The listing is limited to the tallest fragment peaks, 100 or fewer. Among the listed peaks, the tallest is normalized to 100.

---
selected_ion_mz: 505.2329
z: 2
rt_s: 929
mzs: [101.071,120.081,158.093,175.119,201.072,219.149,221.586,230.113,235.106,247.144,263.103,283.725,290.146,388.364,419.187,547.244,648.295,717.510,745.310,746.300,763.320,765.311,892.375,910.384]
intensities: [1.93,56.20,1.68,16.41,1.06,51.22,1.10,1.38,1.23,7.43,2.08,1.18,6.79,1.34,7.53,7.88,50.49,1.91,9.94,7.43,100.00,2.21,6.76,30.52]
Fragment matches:
101.071 imm Q
120.081 imm F
158.093 y1-17
175.119 y1
219.149 a2
230.113 TQ internal
235.106 FD-28 internal
247.144 b2
263.103 FD internal
290.146 y2
419.187 y3
547.244 y4
648.295 y5
745.310 y6-18
746.300 y6-17
763.320 y6
892.375 y7-18
910.384 y7
Top hit: VFDTQEDR [0.99]
PTMs: none | Matched intensity: 98% | Backbone bonds with an ion: 7 of 7 | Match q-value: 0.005 | Source protein: Uncharacterized protein (ACA1_355970, L8H9Y4) | Observed mass: 1008.451 Da | Stretches of unproven order: none

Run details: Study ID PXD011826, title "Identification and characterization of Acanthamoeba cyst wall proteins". The specimen is from Acanthamoeba castellanii str. Neff. Conditions of this sample: strain: Neff; material: purified mature cyst walls. The proteins were cleaved with trypsin.